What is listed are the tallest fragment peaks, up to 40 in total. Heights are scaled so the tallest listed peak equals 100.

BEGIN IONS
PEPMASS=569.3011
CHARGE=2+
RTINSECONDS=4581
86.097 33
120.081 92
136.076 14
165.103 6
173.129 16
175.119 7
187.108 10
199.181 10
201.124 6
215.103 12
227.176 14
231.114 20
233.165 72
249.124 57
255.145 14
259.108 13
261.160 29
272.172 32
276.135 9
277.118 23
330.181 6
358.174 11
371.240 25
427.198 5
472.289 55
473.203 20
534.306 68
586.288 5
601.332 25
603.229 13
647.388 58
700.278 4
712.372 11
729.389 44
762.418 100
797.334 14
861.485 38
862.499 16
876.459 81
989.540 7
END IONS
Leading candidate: EFVDLYVPR - near certain, 99%
Modified residues: none
Calculated mass: 1136.5866 Da
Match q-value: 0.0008
Order not shown by the fragments: E1-F2
Interpreted peaks:
86.097 → imm L/I
120.081 → imm F
136.076 → imm Y
175.119 → y1
187.108 → VD-CO internal
215.103 → VD internal
249.124 → a2
255.145 → y2-NH3
259.108 → b2-H2O
272.172 → y2
277.118 → b2
358.174 → b3-H2O
371.240 → y3
473.203 → b4-H2O
534.306 → y4
586.288 → b5-H2O
647.388 → y5
762.418 → y6
861.485 → y7

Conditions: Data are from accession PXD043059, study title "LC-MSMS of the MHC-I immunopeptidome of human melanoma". Sample from Homo sapiens. Experimental condition: extract: MHC class I immunoprecipitated peptides. No protease digestion was performed before the peptides were measured. Acquisition was done on orbitrap.